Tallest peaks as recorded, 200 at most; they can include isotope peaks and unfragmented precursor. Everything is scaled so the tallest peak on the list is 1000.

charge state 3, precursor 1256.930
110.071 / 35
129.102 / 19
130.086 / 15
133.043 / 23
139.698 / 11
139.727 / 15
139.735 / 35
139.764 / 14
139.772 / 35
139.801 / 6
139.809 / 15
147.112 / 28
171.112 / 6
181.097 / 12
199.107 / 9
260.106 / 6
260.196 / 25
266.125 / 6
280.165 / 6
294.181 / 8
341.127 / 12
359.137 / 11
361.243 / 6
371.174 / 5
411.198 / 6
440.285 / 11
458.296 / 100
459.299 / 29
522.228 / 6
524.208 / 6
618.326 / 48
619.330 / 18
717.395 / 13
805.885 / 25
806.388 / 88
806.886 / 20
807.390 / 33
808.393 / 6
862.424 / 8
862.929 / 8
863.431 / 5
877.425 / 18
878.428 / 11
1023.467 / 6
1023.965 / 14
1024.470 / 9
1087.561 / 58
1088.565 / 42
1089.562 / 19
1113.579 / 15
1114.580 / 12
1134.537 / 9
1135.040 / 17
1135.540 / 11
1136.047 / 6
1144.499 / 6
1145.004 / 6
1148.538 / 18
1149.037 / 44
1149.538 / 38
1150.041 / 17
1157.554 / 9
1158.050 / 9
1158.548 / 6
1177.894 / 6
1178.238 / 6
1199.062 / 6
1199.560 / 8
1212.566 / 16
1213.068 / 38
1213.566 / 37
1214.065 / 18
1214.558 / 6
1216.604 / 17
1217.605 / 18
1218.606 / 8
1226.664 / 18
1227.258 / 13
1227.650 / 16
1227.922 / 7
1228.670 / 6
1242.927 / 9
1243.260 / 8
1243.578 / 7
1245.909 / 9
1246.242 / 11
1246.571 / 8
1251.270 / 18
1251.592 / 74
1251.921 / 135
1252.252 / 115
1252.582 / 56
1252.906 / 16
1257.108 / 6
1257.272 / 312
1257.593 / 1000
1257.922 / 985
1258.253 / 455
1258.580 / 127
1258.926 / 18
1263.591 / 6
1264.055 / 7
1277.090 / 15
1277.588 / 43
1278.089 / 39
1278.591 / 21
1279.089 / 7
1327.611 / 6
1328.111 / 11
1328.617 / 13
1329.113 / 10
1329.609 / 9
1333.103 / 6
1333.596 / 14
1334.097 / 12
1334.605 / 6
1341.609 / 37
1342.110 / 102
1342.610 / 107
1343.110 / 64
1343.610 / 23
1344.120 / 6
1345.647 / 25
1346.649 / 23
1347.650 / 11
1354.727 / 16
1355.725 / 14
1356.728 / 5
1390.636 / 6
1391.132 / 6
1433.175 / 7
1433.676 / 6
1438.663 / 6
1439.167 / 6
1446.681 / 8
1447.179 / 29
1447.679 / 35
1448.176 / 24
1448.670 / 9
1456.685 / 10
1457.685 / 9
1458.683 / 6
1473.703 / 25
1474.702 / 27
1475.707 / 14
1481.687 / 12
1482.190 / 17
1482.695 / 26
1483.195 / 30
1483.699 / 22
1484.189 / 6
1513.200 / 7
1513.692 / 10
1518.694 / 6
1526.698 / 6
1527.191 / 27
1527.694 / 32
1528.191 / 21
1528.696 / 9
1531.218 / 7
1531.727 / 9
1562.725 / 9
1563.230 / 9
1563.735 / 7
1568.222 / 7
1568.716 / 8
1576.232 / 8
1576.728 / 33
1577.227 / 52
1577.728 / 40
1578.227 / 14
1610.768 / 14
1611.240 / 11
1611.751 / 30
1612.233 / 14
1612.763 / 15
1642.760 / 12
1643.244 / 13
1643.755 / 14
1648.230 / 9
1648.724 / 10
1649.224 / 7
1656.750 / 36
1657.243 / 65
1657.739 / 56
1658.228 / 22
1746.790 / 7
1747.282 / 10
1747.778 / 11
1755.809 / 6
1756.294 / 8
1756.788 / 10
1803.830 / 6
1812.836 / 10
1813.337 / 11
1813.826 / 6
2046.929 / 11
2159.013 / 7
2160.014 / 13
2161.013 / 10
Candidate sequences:
- PQGPQQR(me)PPLLQQC(cam)C(cam)NELHQEEPLC(cam)VC(cam)PTLK (0.20)
- PQGPQQRPPLLQQC(cam)C(cam)NE(me)LHQEEPLC(cam)VC(cam)PTLK (0.15)
- anything else (0.65)
Neutral mass: 3767.768 Da
Annotated peaks, taking the likeliest candidate:
  458.296 y4
  1087.561 y9
  618.326 y5
  1088.565 y9 isotope
  110.071 Imm-H
  459.299 y4 isotope
  147.112 y1
  1474.702 y12 isotope
  805.885 y13++
  260.196 y2
  1345.647 y11
  1473.703 y12
  1346.649 y11 isotope
  133.043 Imm-C(cam)
  129.102 y1-H2O
  1089.562 y9 2nd isotope
  1251.270 parent-NH3+++
  1217.605 y10 isotope
  877.425 y7
  619.330 y5 isotope
  1216.604 y10
  130.086 y1-NH3
  1610.768 y13
  1333.596 b22-NH3++ isotope
  1475.707 y12 2nd isotope
  717.395 y6
  1334.097 b22-NH3++ 2nd isotope
  341.127 internal C(cam)PT-H2O
  440.285 y4-H2O
  1347.650 y11 2nd isotope
  359.137 internal C(cam)PT
  878.428 y7 isotope
  1747.778 b29-NH3++ 2nd isotope
  1747.282 b29-NH3++ isotope
  1456.685 y12-NH3
  1457.685 y12-NH3 isotope
  1218.606 y10 2nd isotope
  1446.681 b24++
  862.424 y14++
  862.929 y14++ isotope
  1576.232 b26++
  1746.790 b29-NH3++
  1334.605 b22-NH3++ 3rd isotope
  1526.698 b25++
  361.243 y3
  1333.103 b22-NH3++
  524.208 internal HQEE
  411.198 internal QGPQ
  1458.683 y12-NH3 2nd isotope
  863.431 y14++ 2nd isotope
  371.174 internal PLC(cam)

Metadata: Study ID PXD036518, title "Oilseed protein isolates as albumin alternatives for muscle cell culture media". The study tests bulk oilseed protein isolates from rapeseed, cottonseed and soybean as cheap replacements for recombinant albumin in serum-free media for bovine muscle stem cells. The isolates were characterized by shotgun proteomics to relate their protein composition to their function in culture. Proteins were cut into peptides with trypsin. Peptides were fragmented with HCD and the spectra were recorded on Orbitrap Exploris 480.